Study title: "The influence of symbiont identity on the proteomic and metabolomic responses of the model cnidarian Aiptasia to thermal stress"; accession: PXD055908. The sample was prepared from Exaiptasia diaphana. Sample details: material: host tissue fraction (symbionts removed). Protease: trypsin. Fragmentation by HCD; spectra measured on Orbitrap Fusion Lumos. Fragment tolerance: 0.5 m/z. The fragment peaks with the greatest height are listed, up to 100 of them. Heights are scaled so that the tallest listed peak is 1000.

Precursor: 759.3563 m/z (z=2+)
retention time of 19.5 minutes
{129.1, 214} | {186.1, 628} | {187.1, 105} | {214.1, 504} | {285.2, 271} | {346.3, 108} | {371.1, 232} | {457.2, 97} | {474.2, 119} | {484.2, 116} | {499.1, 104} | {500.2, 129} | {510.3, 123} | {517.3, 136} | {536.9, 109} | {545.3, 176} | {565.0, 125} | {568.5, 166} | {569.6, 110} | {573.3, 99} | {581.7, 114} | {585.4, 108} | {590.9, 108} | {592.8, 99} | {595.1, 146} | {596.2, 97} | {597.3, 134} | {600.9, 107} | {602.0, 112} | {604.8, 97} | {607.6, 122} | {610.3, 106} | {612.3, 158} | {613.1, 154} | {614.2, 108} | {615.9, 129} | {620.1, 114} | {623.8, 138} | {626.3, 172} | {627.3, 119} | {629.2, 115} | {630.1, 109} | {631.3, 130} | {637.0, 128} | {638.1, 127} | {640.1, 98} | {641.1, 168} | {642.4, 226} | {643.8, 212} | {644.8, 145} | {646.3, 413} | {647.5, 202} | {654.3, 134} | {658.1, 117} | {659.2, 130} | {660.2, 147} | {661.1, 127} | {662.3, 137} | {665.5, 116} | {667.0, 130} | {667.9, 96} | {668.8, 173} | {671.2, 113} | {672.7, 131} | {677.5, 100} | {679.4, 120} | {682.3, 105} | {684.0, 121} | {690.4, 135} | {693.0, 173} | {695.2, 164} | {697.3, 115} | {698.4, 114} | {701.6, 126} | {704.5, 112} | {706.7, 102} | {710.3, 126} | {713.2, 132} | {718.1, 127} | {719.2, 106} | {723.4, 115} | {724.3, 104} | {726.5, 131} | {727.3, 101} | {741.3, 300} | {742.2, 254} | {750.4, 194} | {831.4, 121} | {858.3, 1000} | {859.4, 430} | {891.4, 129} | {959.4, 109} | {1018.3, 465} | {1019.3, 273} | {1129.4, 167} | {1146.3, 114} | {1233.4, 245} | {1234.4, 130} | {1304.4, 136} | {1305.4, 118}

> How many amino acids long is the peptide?
The peptide has 14 residues.

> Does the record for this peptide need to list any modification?
Modified: yes (carbamidomethylation on C6).

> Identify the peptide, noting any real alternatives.
NVASQC[Carbamidomethyl]PDTAQQAK (0.99)

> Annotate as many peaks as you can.
129.1 [y1-H2O+], 186.1 [a2+], 214.1 [b2+], 285.2 [b3+], 346.3 [y3+], 457.2 [y4-NH3+], 474.2 [y4+], 500.2 [b5+], 545.3 [y5+], 646.3 [y6+], 647.5 [y6+ iso1], 660.2 [b6+], 750.4 [precursor-H2O++], 858.3 [y8+], 859.4 [y8+ iso1], 1018.3 [y9+], 1019.3 [y9+ iso1], 1146.3 [y10+], 1233.4 [y11+], 1234.4 [y11+ iso1], 1304.4 [y12+], 1305.4 [y12+ iso1]

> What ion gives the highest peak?
The peak at m/z 858.3 is the ion y8+, which here means the last 8 residues (PDTAQQAK), charge 1+.

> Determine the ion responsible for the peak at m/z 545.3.
For m/z 545.3, the assignment is y5+: the last 5 residues (AQQAK), charge 1+.

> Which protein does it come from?
Talin (A0A913YQ65), residues 710 to 723.

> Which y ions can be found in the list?
y3, y4, y5, y6, y8, y9, y10, y11 and y12.